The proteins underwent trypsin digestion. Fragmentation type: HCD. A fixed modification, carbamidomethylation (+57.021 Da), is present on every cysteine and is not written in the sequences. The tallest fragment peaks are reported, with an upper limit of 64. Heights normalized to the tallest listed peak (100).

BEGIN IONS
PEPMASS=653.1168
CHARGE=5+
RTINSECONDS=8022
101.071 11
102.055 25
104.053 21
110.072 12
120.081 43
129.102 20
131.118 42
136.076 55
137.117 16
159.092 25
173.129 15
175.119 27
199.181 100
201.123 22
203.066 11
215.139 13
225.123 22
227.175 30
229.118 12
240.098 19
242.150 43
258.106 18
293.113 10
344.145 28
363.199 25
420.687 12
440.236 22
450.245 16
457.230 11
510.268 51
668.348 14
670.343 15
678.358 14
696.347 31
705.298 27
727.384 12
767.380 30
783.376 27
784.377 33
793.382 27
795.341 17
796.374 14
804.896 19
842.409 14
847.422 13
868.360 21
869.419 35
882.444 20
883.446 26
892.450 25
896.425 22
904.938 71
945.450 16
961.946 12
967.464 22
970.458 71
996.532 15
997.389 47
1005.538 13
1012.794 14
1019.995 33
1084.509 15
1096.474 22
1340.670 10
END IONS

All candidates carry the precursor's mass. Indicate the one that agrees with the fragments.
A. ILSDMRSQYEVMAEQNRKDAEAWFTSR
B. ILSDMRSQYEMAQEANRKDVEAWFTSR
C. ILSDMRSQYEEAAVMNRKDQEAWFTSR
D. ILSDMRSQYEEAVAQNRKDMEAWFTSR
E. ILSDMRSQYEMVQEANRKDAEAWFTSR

A (ILSDMRSQYEVMAEQNRKDAEAWFTSR). Ion matches (b and y): 14 for A, 9 for B, 9 for C, 9 for D and 11 for E.

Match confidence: almost certain
Fragment assignments:
| m/z | ion |
|---|---|
| 101.071 | imm(Q) |
| 102.055 | imm(E) |
| 104.053 | imm(M) |
| 120.081 | imm(F) |
| 136.076 | imm(Y) |
| 159.092 | imm(W) |
| 173.129 | internal LS-CO |
| 175.119 | y1 |
| 199.181 | a2 |
| 201.123 | internal LS |
| 203.066 | internal SD |
| 227.175 | b2 |
| 229.118 | internal EV |
| 240.098 | internal EQ-H2O |
| 258.106 | internal EQ |
| 293.113 | internal YE |
| 363.199 | y3 |
| 457.230 | b8-H2O²⁺ |
| 510.268 | y4 |
| 696.347 | y5 |
| 767.380 | y6 |
| 804.896 | y13²⁺ |
| 869.419 | y14²⁺ |
| 896.425 | y7 |
| 904.938 | y15²⁺ |
| 961.946 | y16-NH3²⁺ |
| 967.464 | y8 |
| 970.458 | y16²⁺ |
| 1019.995 | y17²⁺ |
| 1084.509 | y18²⁺ |